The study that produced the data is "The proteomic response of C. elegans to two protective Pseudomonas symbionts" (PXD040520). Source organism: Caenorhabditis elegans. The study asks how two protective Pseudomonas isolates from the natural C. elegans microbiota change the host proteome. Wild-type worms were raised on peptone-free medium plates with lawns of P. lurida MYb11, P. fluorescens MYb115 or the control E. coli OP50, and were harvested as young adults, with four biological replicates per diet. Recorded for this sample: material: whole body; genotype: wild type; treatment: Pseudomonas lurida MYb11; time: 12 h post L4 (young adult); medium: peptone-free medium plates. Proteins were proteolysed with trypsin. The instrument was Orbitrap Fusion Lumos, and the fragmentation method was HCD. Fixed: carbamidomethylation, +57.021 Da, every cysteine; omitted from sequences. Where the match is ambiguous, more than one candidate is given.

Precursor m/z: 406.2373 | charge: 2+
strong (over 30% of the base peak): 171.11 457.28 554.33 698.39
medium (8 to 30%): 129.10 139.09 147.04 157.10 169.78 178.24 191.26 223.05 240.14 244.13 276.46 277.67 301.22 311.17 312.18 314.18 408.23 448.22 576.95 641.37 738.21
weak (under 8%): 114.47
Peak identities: {"y1-H2O": 129.10, "b2": 171.11, "b3-H2O": 240.14, "y6++": 277.67, "PAAA internal": 311.17, "y7-H2O++": 312.18, "PPAAA internal": 408.23, "y5": 457.28, "y6": 554.33, "y7": 641.37, "y8": 698.39}
Top hit: LGSPPAAAK
Confidence: 99%
Mods: none
Calculated monoisotopic mass: 810.4600 Da
Explained intensity: 68%
Species: Caenorhabditis elegans